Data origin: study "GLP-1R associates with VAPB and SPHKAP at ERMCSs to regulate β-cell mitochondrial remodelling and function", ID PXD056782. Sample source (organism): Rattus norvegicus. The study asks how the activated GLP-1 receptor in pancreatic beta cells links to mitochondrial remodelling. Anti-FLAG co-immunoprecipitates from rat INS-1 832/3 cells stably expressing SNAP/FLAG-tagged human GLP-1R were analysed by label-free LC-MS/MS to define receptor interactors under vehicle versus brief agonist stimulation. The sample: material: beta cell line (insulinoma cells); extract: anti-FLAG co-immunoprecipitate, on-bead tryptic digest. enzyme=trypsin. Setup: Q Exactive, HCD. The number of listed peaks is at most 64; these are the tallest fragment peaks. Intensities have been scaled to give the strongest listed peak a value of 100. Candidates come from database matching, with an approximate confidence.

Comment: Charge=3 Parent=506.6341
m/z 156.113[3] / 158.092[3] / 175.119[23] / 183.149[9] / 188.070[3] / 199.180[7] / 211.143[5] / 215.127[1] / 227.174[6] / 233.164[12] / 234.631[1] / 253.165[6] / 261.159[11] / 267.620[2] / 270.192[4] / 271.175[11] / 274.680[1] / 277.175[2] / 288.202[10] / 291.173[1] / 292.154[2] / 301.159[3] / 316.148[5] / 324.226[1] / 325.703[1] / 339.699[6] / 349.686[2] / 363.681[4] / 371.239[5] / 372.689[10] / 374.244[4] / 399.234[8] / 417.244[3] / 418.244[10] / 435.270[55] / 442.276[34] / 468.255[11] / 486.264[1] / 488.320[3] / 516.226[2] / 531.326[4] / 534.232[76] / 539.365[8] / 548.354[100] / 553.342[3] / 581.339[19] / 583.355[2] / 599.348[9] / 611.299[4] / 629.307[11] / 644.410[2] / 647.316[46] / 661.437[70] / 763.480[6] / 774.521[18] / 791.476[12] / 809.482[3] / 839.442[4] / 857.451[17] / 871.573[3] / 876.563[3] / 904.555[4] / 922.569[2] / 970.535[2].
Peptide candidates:
  LREC[+31.9898]LPLIIFLR | strong, 90%
Formula: C70H120N18O17S
Error: +0.3 ppm
Bonds covered: 10 of 11
Protein: Small ribosomal subunit protein eS4 (Rps4x, P62703)
Residues: 38-49
Species: Rattus norvegicus
Precursor neutral mass: 1516.880 Da
Labelled peaks: 158.092 y1-NH3, 175.119 y1, 183.149 LP-CO internal, 199.180 LI-CO internal, 211.143 LP internal, 227.174 LI internal, 233.164 IF-CO internal, 253.165 b2-NH3, 261.159 IF internal, 267.620 b4++, 270.192 b2, 271.175 y2-NH3, 274.680 y4++, 288.202 y2, 324.226 LPL internal, 363.681 b6-H2O++, 371.239 a3, 372.689 b6++, 374.244 IIF internal, 399.234 b3, 418.244 y3-NH3, 435.270 y3, 516.226 b4-H2O, 531.326 y4-NH3, 534.232 b4, 548.354 y4, 629.307 b5-H2O, 644.410 y5-NH3, 647.316 b5, 661.437 y5, 774.521 y6, 839.442 b7-H2O, 857.451 b7, 871.573 y7, 970.535 b8